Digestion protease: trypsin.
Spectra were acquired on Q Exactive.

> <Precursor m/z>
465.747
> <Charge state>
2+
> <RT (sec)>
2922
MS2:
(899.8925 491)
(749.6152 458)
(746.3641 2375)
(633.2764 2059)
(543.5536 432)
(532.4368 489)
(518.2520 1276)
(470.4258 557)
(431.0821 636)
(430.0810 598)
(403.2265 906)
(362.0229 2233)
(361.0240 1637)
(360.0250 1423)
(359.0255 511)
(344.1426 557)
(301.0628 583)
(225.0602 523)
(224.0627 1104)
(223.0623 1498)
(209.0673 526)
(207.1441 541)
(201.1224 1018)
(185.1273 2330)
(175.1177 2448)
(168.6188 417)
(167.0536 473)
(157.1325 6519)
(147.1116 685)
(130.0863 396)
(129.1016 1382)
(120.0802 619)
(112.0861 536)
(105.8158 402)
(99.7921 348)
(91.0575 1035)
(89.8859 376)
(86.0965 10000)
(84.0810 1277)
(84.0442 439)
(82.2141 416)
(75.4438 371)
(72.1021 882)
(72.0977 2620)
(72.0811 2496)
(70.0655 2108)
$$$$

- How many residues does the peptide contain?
  It contains 8 residues.

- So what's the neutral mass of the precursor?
  Computed: 929.479 Da. Method: (m/z − 1.00728) × 2.

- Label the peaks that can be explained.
  175.1177 -> y1; 403.2265 -> y3; 518.2520 -> y4; 633.2764 -> y5; 746.3641 -> y6; 185.1273 -> b2; 157.1325 -> a2; 344.1426 -> internal-LDD; 86.0965 -> Imm-L/I; 112.0861 -> Imm-R-NH3

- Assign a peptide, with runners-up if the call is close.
  ALLDDIDR, 0.99

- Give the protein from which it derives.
  histidine kinase (NITMOv2_3271, A0A0K2GFN3), residues 1075 to 1082.

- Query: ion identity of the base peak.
  m/z 86.0965 is labelled Imm-L/I, which refers to the immonium ion of leucine or isoleucine.

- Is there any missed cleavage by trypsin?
  Zero.

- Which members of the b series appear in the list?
  b2.